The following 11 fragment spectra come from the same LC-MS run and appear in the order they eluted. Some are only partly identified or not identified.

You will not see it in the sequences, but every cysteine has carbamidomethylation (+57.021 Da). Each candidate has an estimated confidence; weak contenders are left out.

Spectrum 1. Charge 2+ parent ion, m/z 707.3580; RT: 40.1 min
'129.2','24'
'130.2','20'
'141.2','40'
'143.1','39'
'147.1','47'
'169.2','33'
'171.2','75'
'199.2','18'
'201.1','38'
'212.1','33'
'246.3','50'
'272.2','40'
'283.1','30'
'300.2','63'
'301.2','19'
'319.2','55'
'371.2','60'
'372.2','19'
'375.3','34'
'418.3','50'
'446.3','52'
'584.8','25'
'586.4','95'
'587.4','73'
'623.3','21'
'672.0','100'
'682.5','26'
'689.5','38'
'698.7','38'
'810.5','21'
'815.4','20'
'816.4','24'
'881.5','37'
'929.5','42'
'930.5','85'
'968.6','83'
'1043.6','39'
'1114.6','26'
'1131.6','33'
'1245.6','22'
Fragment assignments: 147.1 -> y1, 246.3 -> y2, 375.3 -> y3, 446.3 -> y4, 682.5 -> y6, 810.5 -> y7, 881.5 -> y8, 968.6 -> y9, 1131.6 -> y10, 1245.6 -> y11, 623.3 -> y11^2, 672.0 -> y12^2, 169.2 -> b2, 283.1 -> b3, 584.8 -> b11^2, 129.2 -> y1-H2O, 1114.6 -> y10-NH3, 141.2 -> a2, 698.7 -> prec-H2O^2
Top candidate: APNYSAQHVAEVK, high, 99%
Calculated monoisotopic mass: 1412.7048 Da; Measured neutral mass: 1412.701 Da; Order not shown by the fragments: H8-V9

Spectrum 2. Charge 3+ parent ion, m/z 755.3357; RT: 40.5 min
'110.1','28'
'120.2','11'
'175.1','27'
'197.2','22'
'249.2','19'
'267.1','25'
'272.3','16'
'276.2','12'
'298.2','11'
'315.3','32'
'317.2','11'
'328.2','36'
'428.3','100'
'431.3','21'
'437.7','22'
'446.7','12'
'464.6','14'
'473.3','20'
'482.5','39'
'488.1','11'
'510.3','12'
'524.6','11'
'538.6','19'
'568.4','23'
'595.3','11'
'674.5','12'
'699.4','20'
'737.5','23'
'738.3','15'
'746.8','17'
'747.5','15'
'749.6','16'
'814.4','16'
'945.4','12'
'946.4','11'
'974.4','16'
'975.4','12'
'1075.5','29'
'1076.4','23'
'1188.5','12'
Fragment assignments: 175.1 -> y1, 317.2 -> y3, 431.3 -> y4, 568.4 -> y5, 699.4 -> y6, 814.4 -> y7, 974.4 -> y8, 1075.5 -> y9, 1188.5 -> y10, 267.1 -> b2, 446.7 -> b8^2, 482.5 -> b9^2, 249.2 -> b2-H2O, 945.4 -> b9-H2O, 538.6 -> b10^2 or y9^2, 595.3 -> b11^2 or y10^2, 749.6 -> prec-H2O^3, 110.1 -> Imm-H, 975.4 -> y8 iso1
Top candidate: EHGTQHSDAILTCDMHNAAR, high, 99%
Calculated monoisotopic mass: 2262.9858 Da; Measured neutral mass: 2262.985 Da; Order not shown by the fragments: E1-H2, G3-D8

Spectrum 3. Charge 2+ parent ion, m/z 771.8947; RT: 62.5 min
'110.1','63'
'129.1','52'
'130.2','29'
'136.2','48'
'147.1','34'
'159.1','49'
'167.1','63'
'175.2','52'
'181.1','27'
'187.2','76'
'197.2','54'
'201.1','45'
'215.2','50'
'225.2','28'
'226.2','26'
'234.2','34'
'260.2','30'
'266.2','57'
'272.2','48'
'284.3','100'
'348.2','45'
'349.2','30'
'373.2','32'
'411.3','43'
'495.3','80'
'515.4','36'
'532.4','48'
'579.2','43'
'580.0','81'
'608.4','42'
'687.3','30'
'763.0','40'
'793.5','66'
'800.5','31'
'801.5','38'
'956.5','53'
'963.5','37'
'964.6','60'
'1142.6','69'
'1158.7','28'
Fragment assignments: 147.1 -> y1, 234.2 -> y2, 348.2 -> y3, 495.3 -> y4, 608.4 -> y5, 793.5 -> y7, 956.5 -> y8, 1142.6 -> y10, 215.2 -> b2, 129.1 -> y1-H2O, 197.2 -> b2-H2O, 284.3 -> b3-H2O, 187.2 -> a2, 373.2 -> a4, 763.0 -> prec-H2O^2, 136.2 -> Imm-Y
Top candidate: LTSVGEYGQIFNSK, high, 99%
Calculated monoisotopic mass: 1541.7726 Da; Measured neutral mass: 1541.775 Da; Order not shown by the fragments: L1-T2, S3-V4, G5-E6, G8-Q9

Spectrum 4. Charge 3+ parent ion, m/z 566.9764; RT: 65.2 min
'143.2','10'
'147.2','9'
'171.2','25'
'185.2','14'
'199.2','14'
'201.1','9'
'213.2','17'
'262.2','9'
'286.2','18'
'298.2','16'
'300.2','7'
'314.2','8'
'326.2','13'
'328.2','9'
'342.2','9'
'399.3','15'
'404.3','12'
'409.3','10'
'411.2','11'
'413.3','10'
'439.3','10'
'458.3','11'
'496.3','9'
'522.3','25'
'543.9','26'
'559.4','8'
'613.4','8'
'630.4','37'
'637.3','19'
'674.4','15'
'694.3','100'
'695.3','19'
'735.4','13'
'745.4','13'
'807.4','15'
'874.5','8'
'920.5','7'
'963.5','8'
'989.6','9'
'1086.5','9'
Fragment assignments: 147.2 -> y1, 458.3 -> y4, 559.4 -> y5, 674.4 -> y6, 745.4 -> y7, 874.5 -> y8, 989.6 -> y9, 1086.5 -> y10, 543.9 -> y10^2, 199.2 -> b2, 328.2 -> b3, 399.3 -> b4, 613.4 -> b6, 413.3 -> b8^2, 342.2 -> y3-NH3, 807.4 -> b8-H2O, 404.3 -> b8-H2O^2, 171.2 -> a2, 300.2 -> a3
Top candidate: VVEALTPDEADTVLVK, high, 99%
Calculated monoisotopic mass: 1697.9087 Da; Measured neutral mass: 1697.907 Da; Order not shown by the fragments: L5-T6, V13-V15

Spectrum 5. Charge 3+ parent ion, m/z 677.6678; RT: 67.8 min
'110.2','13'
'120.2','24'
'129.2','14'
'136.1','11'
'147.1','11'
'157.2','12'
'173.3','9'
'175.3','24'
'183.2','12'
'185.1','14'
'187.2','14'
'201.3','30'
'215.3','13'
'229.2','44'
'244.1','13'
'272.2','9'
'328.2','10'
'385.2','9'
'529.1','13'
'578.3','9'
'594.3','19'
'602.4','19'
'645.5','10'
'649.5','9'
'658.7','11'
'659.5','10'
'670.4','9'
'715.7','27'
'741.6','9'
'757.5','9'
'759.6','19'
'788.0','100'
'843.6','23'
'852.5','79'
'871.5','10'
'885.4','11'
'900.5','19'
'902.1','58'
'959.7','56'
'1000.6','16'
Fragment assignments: -
Top candidate: unknown
Measured neutral mass: 2029.982 Da

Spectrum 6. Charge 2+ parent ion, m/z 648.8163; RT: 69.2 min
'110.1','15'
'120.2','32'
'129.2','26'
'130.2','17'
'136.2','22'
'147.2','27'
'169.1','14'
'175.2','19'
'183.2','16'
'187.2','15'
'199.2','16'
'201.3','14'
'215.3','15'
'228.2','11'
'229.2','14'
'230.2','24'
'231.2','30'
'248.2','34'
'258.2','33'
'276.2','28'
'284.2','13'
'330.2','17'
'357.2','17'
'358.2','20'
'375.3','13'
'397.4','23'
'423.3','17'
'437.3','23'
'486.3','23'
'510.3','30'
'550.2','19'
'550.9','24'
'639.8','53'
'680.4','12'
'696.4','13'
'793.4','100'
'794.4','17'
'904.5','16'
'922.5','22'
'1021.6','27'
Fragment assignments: 147.2 -> y1, 423.3 -> y3, 510.3 -> y4, 696.4 -> y5, 793.4 -> y6, 397.4 -> y6^2, 922.5 -> y7, 375.3 -> b3, 129.2 -> y1-H2O, 904.5 -> y7-H2O, 258.2 -> b2-H2O, 357.2 -> b3-H2O, 358.2 -> b3-NH3, 486.3 -> b4-H2O, 248.2 -> a2, 276.2 -> b2 or y2, 1021.6 -> y8 or b8, 639.8 -> prec-H2O^2, 120.2 -> Imm-F, 794.4 -> y6 iso1
Top candidate: QFVEPWSFEK, high, 99%
Calculated monoisotopic mass: 1295.6186 Da; Measured neutral mass: 1295.618 Da; Order not shown by the fragments: Q1-V3, F8-E9

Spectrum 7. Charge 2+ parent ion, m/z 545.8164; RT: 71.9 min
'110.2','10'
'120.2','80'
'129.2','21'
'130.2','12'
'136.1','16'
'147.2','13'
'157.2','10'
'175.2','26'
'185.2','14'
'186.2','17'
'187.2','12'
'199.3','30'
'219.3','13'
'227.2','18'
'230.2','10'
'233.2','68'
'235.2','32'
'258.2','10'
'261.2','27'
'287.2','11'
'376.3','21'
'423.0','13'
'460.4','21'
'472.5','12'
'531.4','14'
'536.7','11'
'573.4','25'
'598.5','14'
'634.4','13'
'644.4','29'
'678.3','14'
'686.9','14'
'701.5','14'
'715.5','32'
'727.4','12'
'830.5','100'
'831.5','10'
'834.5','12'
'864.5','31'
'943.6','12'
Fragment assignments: 175.2 -> y1, 460.4 -> y4, 573.4 -> y5, 287.2 -> y5^2, 644.4 -> y6, 715.5 -> y7, 830.5 -> y8, 943.6 -> y9, 472.5 -> y9^2, 261.2 -> b2, 376.3 -> b3, 157.2 -> y1-H2O, 233.2 -> a2, 831.5 -> y8 iso1
Top candidate: FLDAALTLAR, high, 99%
Calculated monoisotopic mass: 1089.6182 Da; Measured neutral mass: 1089.618 Da; Order not shown by the fragments: T7-A9

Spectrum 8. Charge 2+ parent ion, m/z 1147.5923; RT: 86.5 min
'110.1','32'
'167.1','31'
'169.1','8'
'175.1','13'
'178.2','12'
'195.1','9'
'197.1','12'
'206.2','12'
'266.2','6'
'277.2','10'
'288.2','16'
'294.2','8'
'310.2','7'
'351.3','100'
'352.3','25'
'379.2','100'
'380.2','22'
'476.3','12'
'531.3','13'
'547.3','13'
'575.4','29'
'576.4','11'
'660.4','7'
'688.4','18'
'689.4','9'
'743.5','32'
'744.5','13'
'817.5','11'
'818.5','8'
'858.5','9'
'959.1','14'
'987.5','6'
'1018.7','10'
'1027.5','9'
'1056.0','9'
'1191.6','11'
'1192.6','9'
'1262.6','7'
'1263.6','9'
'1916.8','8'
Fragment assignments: 175.1 -> y1, 288.2 -> y2, 531.3 -> y4, 743.5 -> y6, 858.5 -> y7, 987.5 -> y8, 1191.6 -> y10, 1262.6 -> y11, 1027.5 -> y18^2, 1056.0 -> y19^2, 379.2 -> b4, 476.3 -> b5, 575.4 -> b6, 688.4 -> b7, 817.5 -> b8, 167.1 -> b2-H2O, 351.3 -> a4, 547.3 -> a6, 660.4 -> a7, 110.1 -> Imm-H, 380.2 -> b4 iso1, 576.4 -> b6 iso1, 689.4 -> b7 iso1, 744.5 -> y6 iso1, 818.5 -> b8 iso1, 1192.6 -> y10 iso1
Top candidate: LAGHPVIESQAGFEDLVNELR, high, 99%
Calculated monoisotopic mass: 2293.1703 Da; Measured neutral mass: 2293.170 Da; Order not shown by the fragments: L1-A2, S9-Q10, G12-F13, L16-V17, N18-E19

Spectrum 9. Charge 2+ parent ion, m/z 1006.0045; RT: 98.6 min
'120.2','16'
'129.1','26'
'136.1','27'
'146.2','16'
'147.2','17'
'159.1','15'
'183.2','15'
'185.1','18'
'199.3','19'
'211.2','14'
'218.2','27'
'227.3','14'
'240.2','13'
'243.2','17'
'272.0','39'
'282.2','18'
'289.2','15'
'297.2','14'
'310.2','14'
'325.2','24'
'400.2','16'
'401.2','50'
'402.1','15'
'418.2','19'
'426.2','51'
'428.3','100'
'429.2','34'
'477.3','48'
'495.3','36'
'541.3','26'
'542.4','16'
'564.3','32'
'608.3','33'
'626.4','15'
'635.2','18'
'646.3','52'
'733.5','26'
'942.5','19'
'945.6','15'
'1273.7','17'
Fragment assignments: 147.2 -> y1, 218.2 -> y2, 428.3 -> y4, 541.3 -> y5, 289.2 -> b2, 418.2 -> b3, 129.1 -> y1-H2O, 272.0 -> b2-NH3, 400.2 -> b3-H2O, 401.2 -> b3-NH3, 564.3 -> b4-NH3, 635.2 -> b5-NH3, 136.1 -> Imm-Y, 159.1 -> Imm-W, 402.1 -> b3-NH3 iso1, 429.2 -> y4 iso1
Top candidate: QCEYAAADVWYLLPIAK, fairly high, 90%
Calculated monoisotopic mass: 2009.9921 Da; Measured neutral mass: 2009.994 Da; Order not shown by the fragments: Q1-C2, Y4-L12, P14-I15

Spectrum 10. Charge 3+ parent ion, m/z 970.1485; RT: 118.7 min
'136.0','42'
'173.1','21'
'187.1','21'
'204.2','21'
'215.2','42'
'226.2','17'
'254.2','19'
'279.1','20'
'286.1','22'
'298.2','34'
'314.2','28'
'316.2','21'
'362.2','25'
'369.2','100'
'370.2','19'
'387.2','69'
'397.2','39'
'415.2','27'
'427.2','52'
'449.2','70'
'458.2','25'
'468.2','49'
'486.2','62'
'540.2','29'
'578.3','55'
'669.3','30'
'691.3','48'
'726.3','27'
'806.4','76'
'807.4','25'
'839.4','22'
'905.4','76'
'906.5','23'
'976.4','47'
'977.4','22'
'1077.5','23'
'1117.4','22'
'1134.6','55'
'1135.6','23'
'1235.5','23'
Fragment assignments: 204.2 -> y2, 362.2 -> y4, 449.2 -> y5, 578.3 -> y6, 691.3 -> y7, 806.4 -> y8, 905.4 -> y9, 976.4 -> y10, 1077.5 -> y11, 1134.6 -> y12, 1235.5 -> y13, 215.2 -> b2, 314.2 -> b3, 415.2 -> b4, 486.2 -> b5, 1117.4 -> y12-NH3, 397.2 -> b4-H2O, 468.2 -> b5-H2O, 286.1 -> a3, 387.2 -> a4, 458.2 -> a5, 187.1 -> a2 or y2-NH3, 136.0 -> Imm-Y, 807.4 -> y8 iso1, 906.5 -> y9 iso1, 977.4 -> y10 iso1, 1135.6 -> y12 iso1
Top candidate: VDVTAPSLEIEGLYDATGTAVDIESGTGK, high, 99%
Calculated monoisotopic mass: 2907.4237 Da; Measured neutral mass: 2907.424 Da; Order not shown by the fragments: V1-D2, P6-A16, G26-T27, G28-K29

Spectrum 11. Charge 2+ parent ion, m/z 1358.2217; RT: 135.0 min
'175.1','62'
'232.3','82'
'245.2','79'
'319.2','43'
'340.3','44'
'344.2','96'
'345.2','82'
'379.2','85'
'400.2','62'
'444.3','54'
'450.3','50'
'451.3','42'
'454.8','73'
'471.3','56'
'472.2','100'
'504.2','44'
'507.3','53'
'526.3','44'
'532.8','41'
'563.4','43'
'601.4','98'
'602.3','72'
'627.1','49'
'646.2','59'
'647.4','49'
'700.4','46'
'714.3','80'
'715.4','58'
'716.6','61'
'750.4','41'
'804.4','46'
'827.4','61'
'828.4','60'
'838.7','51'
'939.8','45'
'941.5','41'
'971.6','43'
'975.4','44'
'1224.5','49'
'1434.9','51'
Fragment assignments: 175.1 -> y1, 232.3 -> y2, 379.2 -> y3, 450.3 -> y4, 563.4 -> y5, 471.3 -> b4, 827.4 -> b7
Top candidate: ILPM[Oxidation]VQEILAASGASLNEIDALAFGR, fairly high, 90%
Calculated monoisotopic mass: 2714.4313 Da; Measured neutral mass: 2714.429 Da; Order not shown by the fragments: I1-M4, V5-E7, I8-A21

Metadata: The sample was taken from Salmonella phage SPN3US. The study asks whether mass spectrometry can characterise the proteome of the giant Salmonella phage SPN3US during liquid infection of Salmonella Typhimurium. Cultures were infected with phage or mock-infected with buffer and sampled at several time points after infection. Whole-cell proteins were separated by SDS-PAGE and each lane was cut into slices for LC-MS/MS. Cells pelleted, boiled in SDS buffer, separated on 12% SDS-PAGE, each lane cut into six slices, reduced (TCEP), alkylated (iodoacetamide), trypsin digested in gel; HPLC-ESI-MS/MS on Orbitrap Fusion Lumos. Recorded for this sample: material: cells; medium: M9CA medium with glucose. Digest: trypsin. The instrument used was Orbitrap Fusion Lumos. Fragment m/z values are accurate only to about 0.5.